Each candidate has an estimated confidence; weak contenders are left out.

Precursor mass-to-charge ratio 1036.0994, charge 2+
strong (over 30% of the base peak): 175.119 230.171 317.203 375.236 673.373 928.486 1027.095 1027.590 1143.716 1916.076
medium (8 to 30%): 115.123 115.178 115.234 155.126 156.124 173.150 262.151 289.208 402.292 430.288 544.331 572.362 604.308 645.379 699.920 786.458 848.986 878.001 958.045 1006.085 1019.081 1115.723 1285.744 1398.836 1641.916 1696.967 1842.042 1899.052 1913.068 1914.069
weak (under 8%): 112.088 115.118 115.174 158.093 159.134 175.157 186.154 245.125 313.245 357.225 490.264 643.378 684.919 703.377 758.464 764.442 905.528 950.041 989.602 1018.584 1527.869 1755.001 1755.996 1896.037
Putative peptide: [+229.1629]-SINELK[+229.1629]PQVNDLSR - very high
Mods: a TMT 6/10/11-plex tag on the N-terminus and a TMT 6/10/11-plex tag on K6
Molecular formula: C84[13C]8H157N23[15N]2O28
Explained intensity: 75%
Cleavages seen: 12 of 13
Protein's organism: Oreochromis niloticus
Neutral mass: 2070.184 Da
Residues whose order the peaks leave open: P7-Q8
Labelled peaks: 112.088 = R-17 immonium, 158.093 = y(1)-17, 175.119 = y(1), 230.171 = intact tag, 245.125 = y(2)-17, 262.151 = y(2), 289.208 = a(1), 317.203 = b(1), 357.225 = y(3)-18, 375.236 = y(3), 402.292 = a(2), 430.288 = b(2), 490.264 = y(4), 544.331 = b(3), 604.308 = y(5), 643.378 = y(9)^2, 645.379 = a(4), 673.373 = b(4), 684.919 = b(8)^2, 699.920 = y(10)^2, 703.377 = y(6), 758.464 = a(5), 764.442 = y(11)^2, 786.458 = b(5), 848.986 = b(11)^2, 878.001 = y(13)^2, 905.528 = b(12)^2, 928.486 = y(8), 1027.095 = parent-18^2, 1027.590 = parent-17^2, 1115.723 = a(6), 1143.716 = b(6), 1285.744 = y(9), 1398.836 = y(10), 1527.869 = y(11), 1641.916 = y(12), 1696.967 = b(11), 1755.001 = y(13), 1755.996 = y(13) iso1

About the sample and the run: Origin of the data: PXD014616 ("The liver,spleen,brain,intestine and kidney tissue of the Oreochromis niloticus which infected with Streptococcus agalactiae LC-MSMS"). Sample from Oreochromis niloticus niloticus. Sample details: fraction: 5. Protease: trypsin. These are HCD spectra acquired on Q Exactive.